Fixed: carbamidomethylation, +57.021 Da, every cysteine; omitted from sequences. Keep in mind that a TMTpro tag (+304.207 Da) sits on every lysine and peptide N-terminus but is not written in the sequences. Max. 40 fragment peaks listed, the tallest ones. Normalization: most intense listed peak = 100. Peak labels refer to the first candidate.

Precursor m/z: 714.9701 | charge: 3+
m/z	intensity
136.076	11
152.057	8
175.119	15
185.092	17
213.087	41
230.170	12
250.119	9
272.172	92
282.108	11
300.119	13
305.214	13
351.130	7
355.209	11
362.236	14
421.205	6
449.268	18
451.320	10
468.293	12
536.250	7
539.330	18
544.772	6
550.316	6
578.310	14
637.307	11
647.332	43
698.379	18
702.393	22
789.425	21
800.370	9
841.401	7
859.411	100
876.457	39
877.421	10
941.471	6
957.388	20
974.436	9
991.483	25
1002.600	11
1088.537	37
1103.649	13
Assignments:
ion	m/z
y1	175.119
y2	272.172
y5	637.307
y6	800.370
y8	974.436
b1	362.236
b2	449.268
b3	578.310
b6	957.388
y3-H3PO4	355.209
y4-H3PO4	468.293
y5-H3PO4	539.330
y6-H3PO4	702.393
y7-H3PO4	789.425
y8-H3PO4	876.457
y9-H3PO4	991.483
y10-H3PO4	1088.537
y10-H3PO4++	544.772
b4-H3PO4	647.332
b6-H3PO4	859.411
a3	550.316
internal PD-CO	185.092
internal PD	213.087
internal PDS-H2O	282.108
internal PDS	300.119
immonium Y	136.076
tag ion	305.214
Rank 1: GSES[+79.9663]PDPDSSYALT[+79.9663]PR [0.99]
Formula: C78[13C]7H134N20[15N]2O38P2
Theoretical neutral mass: 2141.8880 Da
Backbone bonds with an ion: 9 of 15
Observed mass: 2141.888 Da

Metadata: Sample source (organism): Mus musculus. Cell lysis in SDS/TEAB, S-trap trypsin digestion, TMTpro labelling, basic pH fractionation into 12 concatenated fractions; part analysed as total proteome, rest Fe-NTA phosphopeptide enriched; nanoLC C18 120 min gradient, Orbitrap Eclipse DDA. Proteins were proteolysed with trypsin.